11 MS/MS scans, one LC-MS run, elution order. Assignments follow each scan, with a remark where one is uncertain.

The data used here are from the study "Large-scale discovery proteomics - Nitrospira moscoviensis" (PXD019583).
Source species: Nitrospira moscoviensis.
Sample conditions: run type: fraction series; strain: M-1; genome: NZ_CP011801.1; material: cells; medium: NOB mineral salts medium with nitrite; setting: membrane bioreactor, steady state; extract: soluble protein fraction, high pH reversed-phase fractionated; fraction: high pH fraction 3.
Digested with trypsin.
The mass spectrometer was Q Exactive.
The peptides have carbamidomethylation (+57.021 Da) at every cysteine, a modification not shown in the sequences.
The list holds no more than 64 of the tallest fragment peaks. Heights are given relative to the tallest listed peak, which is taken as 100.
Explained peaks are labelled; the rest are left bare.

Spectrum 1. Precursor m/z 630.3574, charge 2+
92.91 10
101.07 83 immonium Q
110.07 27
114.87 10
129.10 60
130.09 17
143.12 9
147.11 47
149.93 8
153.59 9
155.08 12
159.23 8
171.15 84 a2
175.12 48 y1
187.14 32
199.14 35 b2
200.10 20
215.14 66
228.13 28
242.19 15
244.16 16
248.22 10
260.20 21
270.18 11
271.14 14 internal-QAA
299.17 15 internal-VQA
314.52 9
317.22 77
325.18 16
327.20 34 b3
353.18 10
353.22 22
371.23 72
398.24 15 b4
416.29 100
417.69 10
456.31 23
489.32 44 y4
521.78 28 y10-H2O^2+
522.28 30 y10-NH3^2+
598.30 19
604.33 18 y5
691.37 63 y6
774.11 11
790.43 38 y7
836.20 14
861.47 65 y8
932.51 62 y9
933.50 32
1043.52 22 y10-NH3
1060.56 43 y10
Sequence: VVQAAVSDSVKR picked at isotope +1
P(correct): 99%

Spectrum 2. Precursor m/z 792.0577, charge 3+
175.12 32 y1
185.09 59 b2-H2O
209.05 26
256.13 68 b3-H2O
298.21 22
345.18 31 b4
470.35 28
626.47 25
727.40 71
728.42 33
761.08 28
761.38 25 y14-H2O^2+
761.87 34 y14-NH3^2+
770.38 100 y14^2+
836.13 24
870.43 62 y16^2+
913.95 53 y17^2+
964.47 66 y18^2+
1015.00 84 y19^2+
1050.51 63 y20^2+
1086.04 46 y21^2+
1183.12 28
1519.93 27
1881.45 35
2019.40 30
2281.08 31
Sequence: TTAATTSSLPSAPNQGHHGPERR picked at isotope +1
P(correct): 90%

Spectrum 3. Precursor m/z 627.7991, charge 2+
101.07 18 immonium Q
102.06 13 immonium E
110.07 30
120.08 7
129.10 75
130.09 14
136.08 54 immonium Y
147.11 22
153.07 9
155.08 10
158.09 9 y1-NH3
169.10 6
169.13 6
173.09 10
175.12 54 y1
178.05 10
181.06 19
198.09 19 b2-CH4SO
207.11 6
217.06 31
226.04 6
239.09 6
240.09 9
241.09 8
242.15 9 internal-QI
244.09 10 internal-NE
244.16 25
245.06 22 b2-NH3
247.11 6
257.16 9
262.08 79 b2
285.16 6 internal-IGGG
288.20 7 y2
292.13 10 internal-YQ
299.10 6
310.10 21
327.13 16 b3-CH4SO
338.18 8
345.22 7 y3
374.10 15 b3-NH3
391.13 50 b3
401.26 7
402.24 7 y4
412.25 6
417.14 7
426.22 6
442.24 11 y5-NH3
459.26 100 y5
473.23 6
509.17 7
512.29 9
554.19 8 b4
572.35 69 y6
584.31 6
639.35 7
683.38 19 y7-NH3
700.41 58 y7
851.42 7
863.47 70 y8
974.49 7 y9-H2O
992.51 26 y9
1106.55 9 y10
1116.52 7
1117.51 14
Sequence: M[Oxidation]NEYQIGGGLR picked at isotope +1
P(correct): 99%

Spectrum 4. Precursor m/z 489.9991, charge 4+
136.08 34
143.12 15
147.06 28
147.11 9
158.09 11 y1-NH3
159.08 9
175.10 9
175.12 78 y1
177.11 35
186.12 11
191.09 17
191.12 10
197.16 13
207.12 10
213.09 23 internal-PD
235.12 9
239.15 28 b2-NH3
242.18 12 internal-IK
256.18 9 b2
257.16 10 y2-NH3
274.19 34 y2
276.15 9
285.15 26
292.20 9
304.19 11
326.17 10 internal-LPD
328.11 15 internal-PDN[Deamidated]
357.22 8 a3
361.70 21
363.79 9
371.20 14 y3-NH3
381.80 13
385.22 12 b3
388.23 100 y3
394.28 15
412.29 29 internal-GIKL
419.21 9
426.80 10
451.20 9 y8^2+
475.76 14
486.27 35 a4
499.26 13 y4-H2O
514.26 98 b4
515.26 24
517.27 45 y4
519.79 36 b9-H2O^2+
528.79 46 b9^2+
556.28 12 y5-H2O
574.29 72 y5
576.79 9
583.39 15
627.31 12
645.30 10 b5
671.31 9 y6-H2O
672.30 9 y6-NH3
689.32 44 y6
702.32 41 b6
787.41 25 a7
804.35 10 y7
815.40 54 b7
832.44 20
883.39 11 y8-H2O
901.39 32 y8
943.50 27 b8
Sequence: VREEMGIKLPDN[Deamidated]GENVR
P(correct): 99%

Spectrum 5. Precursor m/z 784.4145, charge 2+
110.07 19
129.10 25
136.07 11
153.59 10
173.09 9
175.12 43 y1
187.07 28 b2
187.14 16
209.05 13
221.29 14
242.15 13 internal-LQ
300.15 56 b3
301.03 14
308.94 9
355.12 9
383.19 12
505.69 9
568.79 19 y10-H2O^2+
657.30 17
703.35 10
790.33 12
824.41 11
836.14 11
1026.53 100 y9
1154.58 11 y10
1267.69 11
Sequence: GEILQPNGQQVLDR picked at isotope +1
P(correct): 90%

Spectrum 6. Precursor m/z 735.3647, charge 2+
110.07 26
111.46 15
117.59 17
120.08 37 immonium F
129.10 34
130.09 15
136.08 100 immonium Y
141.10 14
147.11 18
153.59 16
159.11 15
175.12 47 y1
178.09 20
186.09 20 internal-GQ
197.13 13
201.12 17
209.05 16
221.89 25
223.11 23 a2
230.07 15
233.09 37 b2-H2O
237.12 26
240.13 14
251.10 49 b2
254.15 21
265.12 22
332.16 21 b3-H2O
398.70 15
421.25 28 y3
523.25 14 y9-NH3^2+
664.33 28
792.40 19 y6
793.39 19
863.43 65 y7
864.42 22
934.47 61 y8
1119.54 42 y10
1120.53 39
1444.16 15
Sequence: YSVGQAAQQDVFR picked at isotope +1
P(correct): 99%

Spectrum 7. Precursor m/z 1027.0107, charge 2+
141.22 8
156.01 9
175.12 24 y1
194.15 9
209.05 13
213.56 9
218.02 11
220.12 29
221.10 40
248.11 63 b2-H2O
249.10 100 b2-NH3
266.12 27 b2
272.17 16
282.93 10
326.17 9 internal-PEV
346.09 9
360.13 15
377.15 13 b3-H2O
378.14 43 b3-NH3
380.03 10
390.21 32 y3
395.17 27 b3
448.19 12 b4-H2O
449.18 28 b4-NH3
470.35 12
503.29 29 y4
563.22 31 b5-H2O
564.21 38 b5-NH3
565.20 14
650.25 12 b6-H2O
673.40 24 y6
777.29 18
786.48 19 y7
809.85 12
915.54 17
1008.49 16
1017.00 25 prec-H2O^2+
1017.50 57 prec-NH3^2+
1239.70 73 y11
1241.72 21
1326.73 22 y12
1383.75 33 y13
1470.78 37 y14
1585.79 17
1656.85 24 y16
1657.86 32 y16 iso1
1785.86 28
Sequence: QHEADSGSPEVQIAVLTNR picked at isotope +2
P(correct): 99%

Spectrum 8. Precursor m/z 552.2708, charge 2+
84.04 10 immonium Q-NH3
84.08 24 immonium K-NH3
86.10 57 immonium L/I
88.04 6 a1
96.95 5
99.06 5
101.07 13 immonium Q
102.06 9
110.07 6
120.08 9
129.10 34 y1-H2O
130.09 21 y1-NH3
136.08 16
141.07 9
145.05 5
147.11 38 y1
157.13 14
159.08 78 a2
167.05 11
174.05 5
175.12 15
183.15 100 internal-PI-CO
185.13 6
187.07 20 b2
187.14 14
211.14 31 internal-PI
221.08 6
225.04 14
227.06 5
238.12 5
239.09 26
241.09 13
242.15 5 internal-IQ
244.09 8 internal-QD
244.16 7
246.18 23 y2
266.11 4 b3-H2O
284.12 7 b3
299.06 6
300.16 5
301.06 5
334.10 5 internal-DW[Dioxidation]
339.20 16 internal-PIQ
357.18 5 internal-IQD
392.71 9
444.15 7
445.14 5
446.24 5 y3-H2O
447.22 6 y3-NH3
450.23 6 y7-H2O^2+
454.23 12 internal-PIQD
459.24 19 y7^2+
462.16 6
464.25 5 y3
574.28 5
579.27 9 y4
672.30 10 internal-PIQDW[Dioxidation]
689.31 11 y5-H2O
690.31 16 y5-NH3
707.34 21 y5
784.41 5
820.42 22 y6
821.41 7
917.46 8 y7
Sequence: DAPIQDW[Dioxidation]VK
P(correct): 90%

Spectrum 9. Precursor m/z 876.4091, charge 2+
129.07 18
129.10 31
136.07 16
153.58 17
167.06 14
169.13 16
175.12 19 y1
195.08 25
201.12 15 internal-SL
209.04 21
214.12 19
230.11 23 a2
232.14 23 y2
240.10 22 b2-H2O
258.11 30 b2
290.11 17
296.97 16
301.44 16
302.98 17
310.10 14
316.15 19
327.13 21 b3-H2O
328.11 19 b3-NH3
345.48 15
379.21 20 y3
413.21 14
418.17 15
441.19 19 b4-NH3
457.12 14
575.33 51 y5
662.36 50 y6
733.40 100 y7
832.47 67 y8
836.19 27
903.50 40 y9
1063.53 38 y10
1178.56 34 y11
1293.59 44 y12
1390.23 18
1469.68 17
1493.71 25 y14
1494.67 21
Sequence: QESLDDCAVASPVFGR picked at isotope +1
P(correct): 99%

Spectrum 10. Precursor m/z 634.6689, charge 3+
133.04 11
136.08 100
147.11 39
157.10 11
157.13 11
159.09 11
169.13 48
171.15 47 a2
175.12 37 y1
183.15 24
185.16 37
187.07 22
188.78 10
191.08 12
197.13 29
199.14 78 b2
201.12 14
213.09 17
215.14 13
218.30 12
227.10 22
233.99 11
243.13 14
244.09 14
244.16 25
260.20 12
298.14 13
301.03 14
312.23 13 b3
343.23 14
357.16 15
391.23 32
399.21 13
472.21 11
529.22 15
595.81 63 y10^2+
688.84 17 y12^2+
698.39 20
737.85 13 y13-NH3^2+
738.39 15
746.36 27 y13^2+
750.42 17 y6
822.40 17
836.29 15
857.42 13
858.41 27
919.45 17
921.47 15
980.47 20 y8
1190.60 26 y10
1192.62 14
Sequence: VVLVN[Deamidated]GEPLDDKAFTQR
P(correct): 75%
Lower-ranked matches: something unlisted 25%

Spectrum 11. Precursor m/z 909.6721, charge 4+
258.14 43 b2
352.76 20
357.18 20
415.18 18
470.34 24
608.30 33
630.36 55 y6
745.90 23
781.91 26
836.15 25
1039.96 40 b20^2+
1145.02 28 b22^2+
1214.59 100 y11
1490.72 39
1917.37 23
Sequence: EKEAEGTAGSSPNHPVDGWEPLMPETEQPSTLGR picked at isotope +2
P(correct): 60%
Lower-ranked matches: something unlisted 40%